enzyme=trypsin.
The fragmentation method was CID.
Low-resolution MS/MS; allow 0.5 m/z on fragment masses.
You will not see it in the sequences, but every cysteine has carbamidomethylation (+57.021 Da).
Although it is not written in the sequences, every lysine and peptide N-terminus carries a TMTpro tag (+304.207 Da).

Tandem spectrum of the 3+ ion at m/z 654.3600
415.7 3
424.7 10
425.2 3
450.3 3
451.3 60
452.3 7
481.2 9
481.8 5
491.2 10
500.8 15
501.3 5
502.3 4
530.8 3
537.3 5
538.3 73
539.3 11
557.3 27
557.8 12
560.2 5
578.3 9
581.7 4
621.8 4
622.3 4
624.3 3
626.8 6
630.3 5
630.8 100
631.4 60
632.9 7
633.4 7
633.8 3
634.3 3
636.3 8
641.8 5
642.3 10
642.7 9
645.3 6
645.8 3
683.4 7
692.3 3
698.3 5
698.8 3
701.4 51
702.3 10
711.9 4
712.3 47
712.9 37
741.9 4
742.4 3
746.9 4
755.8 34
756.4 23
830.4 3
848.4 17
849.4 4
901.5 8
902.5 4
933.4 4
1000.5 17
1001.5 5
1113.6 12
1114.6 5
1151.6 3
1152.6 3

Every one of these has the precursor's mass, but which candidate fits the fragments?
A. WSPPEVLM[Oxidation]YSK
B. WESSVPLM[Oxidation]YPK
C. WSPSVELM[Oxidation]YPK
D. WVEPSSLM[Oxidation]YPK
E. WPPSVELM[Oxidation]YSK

Final answer: A, WSPPEVLM[Oxidation]YSK. How many b and y ions does each candidate match? 13 for A, 3 for B, 5 for C, 4 for D and 9 for E.

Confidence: 99%
Annotated peaks: 424.7 [y4^2]; 451.3 [y1]; 452.3 [y1 iso1]; 481.2 [y5^2]; 491.2 [b1]; 500.8 [b6^2]; 530.8 [y6^2]; 538.3 [y2]; 539.3 [y2 iso1]; 557.3 [b7^2]; 578.3 [b2]; 630.8 [b8^2]; 701.4 [y3]; 702.3 [y3 iso1]; 712.3 [b9^2]; 755.8 [b10^2]; 848.4 [y4]; 849.4 [y4 iso1]; 901.5 [b5]; 902.5 [b5 iso1]; 1000.5 [b6]; 1001.5 [b6 iso1]; 1113.6 [b7]; 1114.6 [b7 iso1]